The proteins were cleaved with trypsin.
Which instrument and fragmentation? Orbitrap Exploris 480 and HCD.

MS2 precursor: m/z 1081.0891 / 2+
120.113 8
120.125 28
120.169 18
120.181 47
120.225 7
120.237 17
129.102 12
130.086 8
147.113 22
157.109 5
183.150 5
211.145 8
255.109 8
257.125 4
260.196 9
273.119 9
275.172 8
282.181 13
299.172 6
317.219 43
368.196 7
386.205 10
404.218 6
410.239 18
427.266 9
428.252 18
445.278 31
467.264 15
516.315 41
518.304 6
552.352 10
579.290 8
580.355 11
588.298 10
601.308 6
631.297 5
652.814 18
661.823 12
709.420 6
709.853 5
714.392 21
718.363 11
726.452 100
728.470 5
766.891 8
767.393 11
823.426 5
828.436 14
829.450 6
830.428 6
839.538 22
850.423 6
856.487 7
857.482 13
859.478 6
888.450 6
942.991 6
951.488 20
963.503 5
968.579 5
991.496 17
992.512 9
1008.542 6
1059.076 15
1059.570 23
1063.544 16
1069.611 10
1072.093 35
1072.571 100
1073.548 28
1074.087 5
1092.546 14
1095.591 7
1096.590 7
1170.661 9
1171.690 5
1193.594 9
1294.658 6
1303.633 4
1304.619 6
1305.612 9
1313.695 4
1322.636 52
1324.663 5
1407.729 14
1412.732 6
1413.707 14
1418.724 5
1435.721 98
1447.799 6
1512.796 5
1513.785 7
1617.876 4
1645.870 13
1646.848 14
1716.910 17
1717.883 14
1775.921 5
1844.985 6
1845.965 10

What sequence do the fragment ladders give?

From precursor m/z 1081.0891 and charge 2+, the neutral mass comes to 2160.164 Da.

y ions in order from the C-terminus, measured from water plus a proton (19.018):
y1 147.113: +128.095 = K
y2 260.196: +113.083 = L/I
y3 317.219: +57.023 = G
y4 445.278: +128.059 = Q
y5 516.315: +71.037 = A
y7 726.452: +210.137 = a gap that could be L/I + P
y8 839.538: +113.086 = L/I
y9 968.579: +129.041 = E
y11 1170.661: +202.082 = a gap that could be A + M, or C + V, or T + T
Last y -> MH+ (whole peptide): 990.51 = a stretch that the mass alone does not identify

The b-ion series, read from the N-terminus, with a start of 1.007 (one proton):
b? 601.308: +600.301 = a stretch that the mass alone does not identify
b? 714.392: +113.084 = L/I
b? 828.436: +114.044 = N
b? 991.496: +163.060 = Y
b? 1092.546: +101.050 = T
b? 1193.594: +101.048 = T
b? 1322.636: +129.042 = E
b? 1435.721: +113.085 = L/I
b? 1645.870: +210.149 = a gap that could be L/I + P
b? 1716.910: +71.040 = A

Putting the steps together: <gap 600.301>LNYTTEL<gap 210.149>AQGLK. This is not a full sequence. Any L could be I.

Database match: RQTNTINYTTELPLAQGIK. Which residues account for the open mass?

600.301 = RQTNT (calculated 600.298)
210.149 = PL (calculated 210.137)
Calculated mass 2160.154 Da; observed 2160.164 Da.

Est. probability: 99%
Explained peaks:
726.452 → y7
1072.571 → prec-NH3++
1435.721 → b12
1322.636 → b11
317.219 → y3
516.315 → y5
1072.093 → prec-H2O++
445.278 → y4
839.538 → y8
147.113 → y1
714.392 → b6
951.488 → b17++
428.252 → y4-NH3
652.814 → b11-H2O++
410.239 → PLAQ internal
1716.910 → b15
991.496 → b8
467.264 → PLAQG internal
828.436 → b7
1092.546 → b9
1407.729 → a12
1645.870 → b14
282.181 → PLA internal
129.102 → y1-H2O
661.823 → b11++
718.363 → b12++
767.393 → b13++ 13C
588.298 → b10-H2O++
260.196 → y2
1193.594 → b10
427.266 → y4-H2O
1170.661 → y11
1305.612 → b11-NH3
766.891 → b13++
211.145 → LP internal
130.086 → y1-NH3
1304.619 → b11-H2O
299.172 → QGI internal
601.308 → b5
709.420 → y7-NH3
183.150 → LP-CO internal
968.579 → y9
823.426 → b14++
963.503 → a8
709.853 → b12-NH3++
257.125 → AQG internal